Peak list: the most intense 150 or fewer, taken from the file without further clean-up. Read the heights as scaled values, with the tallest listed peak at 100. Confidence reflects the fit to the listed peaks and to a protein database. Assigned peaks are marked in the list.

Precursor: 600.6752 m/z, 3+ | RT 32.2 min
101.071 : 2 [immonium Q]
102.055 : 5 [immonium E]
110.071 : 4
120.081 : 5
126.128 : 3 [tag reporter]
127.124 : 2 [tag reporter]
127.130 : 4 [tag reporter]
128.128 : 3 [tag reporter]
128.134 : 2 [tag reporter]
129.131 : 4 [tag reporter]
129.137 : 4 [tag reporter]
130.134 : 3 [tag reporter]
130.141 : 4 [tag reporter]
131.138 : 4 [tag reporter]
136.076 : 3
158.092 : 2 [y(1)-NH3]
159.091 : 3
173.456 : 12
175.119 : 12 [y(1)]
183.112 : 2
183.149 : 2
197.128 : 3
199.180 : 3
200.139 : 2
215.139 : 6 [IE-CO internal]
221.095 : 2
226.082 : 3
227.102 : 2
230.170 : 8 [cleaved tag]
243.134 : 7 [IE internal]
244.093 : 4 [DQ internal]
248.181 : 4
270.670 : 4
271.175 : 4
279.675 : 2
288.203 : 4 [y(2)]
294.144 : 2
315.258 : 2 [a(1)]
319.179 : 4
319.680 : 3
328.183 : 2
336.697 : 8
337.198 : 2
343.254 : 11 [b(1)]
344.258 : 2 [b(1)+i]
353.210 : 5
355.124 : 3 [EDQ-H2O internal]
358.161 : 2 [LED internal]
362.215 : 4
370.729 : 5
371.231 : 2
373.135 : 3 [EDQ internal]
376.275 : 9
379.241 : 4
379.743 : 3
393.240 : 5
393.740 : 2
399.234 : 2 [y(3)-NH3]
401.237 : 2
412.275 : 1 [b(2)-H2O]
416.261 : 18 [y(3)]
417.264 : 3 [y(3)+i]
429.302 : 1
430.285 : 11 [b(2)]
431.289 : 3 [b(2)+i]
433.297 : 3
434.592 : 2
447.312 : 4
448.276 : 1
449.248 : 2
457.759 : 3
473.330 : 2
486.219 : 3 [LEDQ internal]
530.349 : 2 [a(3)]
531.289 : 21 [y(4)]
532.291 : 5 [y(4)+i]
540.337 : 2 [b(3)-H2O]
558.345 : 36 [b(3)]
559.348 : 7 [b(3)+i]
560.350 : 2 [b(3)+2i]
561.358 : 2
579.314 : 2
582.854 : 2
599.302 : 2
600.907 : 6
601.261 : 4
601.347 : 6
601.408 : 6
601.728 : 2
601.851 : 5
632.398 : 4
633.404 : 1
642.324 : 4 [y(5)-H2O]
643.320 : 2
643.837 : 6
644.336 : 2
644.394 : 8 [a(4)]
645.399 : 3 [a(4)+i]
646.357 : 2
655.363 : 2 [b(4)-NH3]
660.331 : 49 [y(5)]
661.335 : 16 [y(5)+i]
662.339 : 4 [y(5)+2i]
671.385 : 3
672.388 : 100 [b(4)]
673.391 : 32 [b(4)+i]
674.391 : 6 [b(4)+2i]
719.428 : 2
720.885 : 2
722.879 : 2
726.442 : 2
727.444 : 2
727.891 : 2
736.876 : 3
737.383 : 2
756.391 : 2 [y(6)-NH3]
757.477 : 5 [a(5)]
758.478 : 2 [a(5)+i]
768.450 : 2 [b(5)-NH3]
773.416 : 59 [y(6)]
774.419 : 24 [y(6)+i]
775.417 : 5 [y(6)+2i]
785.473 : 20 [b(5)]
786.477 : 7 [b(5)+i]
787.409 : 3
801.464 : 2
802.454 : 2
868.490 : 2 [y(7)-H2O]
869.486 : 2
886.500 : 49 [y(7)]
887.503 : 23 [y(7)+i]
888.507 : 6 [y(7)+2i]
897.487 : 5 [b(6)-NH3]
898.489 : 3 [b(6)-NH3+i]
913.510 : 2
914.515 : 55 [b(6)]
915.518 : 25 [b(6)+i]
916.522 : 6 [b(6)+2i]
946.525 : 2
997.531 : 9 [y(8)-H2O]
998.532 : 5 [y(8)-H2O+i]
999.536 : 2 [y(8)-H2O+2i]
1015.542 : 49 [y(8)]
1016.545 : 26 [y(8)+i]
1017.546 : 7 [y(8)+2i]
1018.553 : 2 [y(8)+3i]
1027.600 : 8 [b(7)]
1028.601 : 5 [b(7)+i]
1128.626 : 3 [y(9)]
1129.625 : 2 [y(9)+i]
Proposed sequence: [TMT6plex]-LSQNIEILEDQIR, 0.99
Mods: a TMT 6/10/11-plex tag on the N-terminus | Formula: C75[13C]4H135N20[15N]O26 | Monoisotopic mass: 1798.9992 Da | Bonds covered: 12 of 12 | Protein match: Protein FAM81B (FAM81B, Q96LP2) | Protein's organism: Homo sapiens | Precursor neutral mass: 1799.004 Da | Order not shown by the fragments: none

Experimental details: The sample was prepared from Homo sapiens. Conditions of this sample: material: sperm from semen; clinical group: normal. Enzymatic digestion was performed using trypsin. Peptides were fragmented with HCD and the spectra were recorded on Orbitrap Fusion.